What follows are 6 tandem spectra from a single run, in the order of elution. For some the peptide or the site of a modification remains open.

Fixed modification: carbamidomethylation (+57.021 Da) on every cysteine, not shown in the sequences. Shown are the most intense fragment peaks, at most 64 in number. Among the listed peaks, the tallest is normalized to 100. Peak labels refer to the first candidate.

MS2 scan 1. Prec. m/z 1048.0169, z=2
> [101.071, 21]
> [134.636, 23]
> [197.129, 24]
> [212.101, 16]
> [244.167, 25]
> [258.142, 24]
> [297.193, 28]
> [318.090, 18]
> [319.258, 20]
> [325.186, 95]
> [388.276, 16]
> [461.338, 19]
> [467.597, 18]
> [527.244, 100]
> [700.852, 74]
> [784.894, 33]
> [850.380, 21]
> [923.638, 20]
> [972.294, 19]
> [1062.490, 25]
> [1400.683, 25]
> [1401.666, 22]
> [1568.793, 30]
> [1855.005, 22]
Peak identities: 1062.490 -> y8, 1400.683 -> y11 +PLQ, 700.852 -> y11++, 1568.793 -> y13 +PA, 784.894 -> y13++, 197.129 -> b2 +[Delta:H(2)C(2)]-LG, 325.186 -> b3 +Q, 527.244 -> b5 +SD, 258.142 -> y2-NH3, 297.193 -> a3, 101.071 -> Imm-Q
Best hit: [Delta:H(2)C(2)]-LGQSDPAPLQHQMDIYQK 40%; another sequence or form 60%

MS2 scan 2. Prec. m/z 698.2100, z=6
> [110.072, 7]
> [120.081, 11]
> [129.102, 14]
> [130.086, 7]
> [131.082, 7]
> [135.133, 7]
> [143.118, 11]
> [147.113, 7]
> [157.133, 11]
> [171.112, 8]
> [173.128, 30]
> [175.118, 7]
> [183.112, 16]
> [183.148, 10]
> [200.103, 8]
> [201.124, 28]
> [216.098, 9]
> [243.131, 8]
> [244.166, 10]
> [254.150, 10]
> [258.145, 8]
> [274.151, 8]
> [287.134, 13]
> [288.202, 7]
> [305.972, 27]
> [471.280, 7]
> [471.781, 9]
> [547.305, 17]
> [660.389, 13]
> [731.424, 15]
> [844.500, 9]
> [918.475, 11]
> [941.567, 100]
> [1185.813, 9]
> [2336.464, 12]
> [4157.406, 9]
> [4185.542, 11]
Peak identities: 175.118 -> y1 +R, 288.202 -> y2 +L, 547.305 -> y4 +CV, 274.151 -> y4++, 660.389 -> y5 +L, 731.424 -> y6 +A, 844.500 -> y7 +L, 941.567 -> y8 +P, 471.280 -> y8++, 201.124 -> b2 +IS, 183.112 -> b2-H2O, 254.150 -> b3-H2O, 173.128 -> a2, 244.166 -> a3, 143.118 -> int. VA-CO, 171.112 -> int. VA, 200.103 -> int. AGA, 216.098 -> int. SAG, 258.145 -> int. KE, 287.134 -> int. SAGA, 110.072 -> Imm-H, 471.781 -> y8++ isotope
Best hit: ISAGAIEESILSHGTVADCAVVGKEDPLKGHVPLALCVLR at M+2 60%; another sequence or form 40%

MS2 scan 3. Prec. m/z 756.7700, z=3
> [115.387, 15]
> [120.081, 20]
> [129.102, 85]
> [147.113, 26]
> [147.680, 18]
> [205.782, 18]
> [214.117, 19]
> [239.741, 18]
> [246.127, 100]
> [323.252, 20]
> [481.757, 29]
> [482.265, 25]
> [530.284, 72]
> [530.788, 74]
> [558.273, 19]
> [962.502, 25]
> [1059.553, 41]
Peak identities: 147.113 -> y1 +K, 962.502 -> y9, 481.757 -> y9++, 1059.553 -> y10 +P, 530.284 -> y10++, 558.273 -> b5, 129.102 -> y1-H2O, 246.127 -> a2, 120.081 -> Imm-F, 530.788 -> y10++ isotope
Best hit: CLGNIVVKLPLPPGAFSGLWK at M+2 60%; another sequence or form 40%

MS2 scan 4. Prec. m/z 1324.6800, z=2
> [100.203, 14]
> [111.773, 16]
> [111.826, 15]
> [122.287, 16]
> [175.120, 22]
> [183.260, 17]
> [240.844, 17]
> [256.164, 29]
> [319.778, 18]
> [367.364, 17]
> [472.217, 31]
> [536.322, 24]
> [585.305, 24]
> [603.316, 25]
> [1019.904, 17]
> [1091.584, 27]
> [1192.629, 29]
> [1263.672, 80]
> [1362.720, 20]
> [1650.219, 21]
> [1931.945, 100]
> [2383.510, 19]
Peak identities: 175.120 -> y1 +R, 536.322 -> y4 +TLF, 1091.584 -> y9, 1192.629 -> y10 +T, 1263.672 -> y11 +A, 1362.720 -> y12 +V, 1931.945 -> y17, 256.164 -> b3 +AAI, 603.316 -> b6 +LSM[Oxidation], 585.305 -> b6-H2O
Best hit: AAILSM[Oxidation]LPEEDVVATNENVVTLFR at M+1 90%
Monoisotopic mass: 2646.3575 Da

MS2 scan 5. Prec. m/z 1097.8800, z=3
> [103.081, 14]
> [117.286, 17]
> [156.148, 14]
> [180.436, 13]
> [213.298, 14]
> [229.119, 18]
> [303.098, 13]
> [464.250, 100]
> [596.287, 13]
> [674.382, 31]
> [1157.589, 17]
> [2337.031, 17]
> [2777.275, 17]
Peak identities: 464.250 -> y4, 674.382 -> y6 +PL, 229.119 -> b2 +ID
Best hit: IDIDNSGYVSDYELQDLFKEASLPLPGYK at M+2 45%; IDIDNSGYVSDYELQ[Deamidated]DLFKEASLPLPGYK at M+1 5%; IDIDN[Deamidated]SGYVSDYELQDLFKEASLPLPGYK at M+1 5%; another sequence or form 45%
The 1 Da shift has two readings: isotope or deamidation.

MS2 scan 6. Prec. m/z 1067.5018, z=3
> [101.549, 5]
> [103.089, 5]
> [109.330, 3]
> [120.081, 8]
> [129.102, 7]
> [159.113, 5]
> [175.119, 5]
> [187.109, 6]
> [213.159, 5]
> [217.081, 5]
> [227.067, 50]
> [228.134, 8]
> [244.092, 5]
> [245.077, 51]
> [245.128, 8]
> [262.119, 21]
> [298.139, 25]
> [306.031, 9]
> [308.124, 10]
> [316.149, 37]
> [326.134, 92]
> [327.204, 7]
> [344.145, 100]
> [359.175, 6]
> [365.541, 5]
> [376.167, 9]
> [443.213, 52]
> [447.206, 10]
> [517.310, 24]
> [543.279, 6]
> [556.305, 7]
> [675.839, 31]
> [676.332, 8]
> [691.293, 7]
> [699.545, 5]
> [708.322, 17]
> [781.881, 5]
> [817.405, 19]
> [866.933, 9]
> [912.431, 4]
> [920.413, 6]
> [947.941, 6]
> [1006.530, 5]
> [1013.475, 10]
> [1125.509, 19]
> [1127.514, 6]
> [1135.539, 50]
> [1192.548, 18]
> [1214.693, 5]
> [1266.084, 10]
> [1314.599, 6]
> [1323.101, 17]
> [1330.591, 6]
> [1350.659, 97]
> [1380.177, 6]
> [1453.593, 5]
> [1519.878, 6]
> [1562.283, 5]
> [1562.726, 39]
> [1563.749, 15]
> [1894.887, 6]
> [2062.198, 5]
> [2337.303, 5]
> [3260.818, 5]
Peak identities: 175.119 -> y1 +R, 517.310 -> y4 +QLT, 1125.509 -> y9, 1350.659 -> y11 +PK, 675.839 -> y11++, 1562.726 -> y13 +PD, 781.881 -> y13++, 912.431 -> y15++ +FN, 1894.887 -> y16 +A, 947.941 -> y16++, 1013.475 -> y17++ +M, 1135.539 -> y19++ +PF, 1192.548 -> y20++ +N, 1266.084 -> y21++ +F, 1323.101 -> y22++ +N, 245.077 -> b2 +[Acetyl]-DS, 344.145 -> b3 +V, 443.213 -> b4 +V, 556.305 -> b5 +L, 817.405 -> b7 +NF, 1314.599 -> y22-NH3++, 227.067 -> b2-H2O, 326.134 -> b3-H2O, 217.081 -> a2, 316.149 -> a3, 159.113 -> int. SV-CO, 187.109 -> int. SV, 213.159 -> int. VL, 228.134 -> int. LN, 244.092 -> int. DQ, 245.128 -> int. PF, 262.119 -> int. NF, 327.204 -> int. VLN, 376.167 -> int. PFM, 447.206 -> int. PFMA, 120.081 -> Imm-F
Best hit: [Acetyl]-DSVVLNFNPFMAFNPDPKSEYNDQLTR 90%
Monoisotopic mass: 3199.4921 Da | Error: -2.7 ppm

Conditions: Species of origin: Homo sapiens. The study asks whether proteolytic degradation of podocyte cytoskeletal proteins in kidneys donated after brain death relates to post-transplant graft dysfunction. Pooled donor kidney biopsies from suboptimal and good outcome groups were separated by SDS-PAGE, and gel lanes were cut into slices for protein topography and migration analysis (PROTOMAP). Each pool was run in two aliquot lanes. Digestion protease: trypsin. MS used: Q Exactive HF.